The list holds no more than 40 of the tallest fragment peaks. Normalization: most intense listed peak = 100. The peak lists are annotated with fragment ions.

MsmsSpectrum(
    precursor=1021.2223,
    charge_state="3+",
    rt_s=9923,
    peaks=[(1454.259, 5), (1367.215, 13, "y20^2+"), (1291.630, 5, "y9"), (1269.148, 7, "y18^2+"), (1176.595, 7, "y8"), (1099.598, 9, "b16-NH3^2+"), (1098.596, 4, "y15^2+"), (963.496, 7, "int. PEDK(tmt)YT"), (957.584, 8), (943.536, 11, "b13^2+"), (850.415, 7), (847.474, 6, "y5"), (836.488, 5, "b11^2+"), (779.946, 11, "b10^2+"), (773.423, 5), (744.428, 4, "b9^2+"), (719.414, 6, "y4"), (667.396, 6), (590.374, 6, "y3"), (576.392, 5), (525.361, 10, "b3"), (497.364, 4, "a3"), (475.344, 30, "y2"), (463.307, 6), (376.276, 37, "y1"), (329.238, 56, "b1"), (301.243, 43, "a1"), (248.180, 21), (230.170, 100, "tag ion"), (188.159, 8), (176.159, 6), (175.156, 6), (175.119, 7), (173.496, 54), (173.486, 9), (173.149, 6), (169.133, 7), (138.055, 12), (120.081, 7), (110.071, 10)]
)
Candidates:
1) (tmt)-VPVPEDK(tmt)YTALVDAEEQEDVK(tmt) (99%)
Chemical formula: C128[13C]12H224N27[15N]3O45 | Error: -0.8 ppm | Bonds covered: 13 of 20 | Organism: Sus scrofa | Precursor neutral mass: 3060.645 Da | Stretches of unproven order: P2-V3, P4-D6, K7-T9, A14-E16

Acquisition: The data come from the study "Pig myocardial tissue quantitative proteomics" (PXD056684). The sample was sourced from Sus scrofa domesticus. Sample details: strain: Large White; material: myocardial tissue. Digestion protease: trypsin. Which instrument and fragmentation? Orbitrap Fusion and HCD.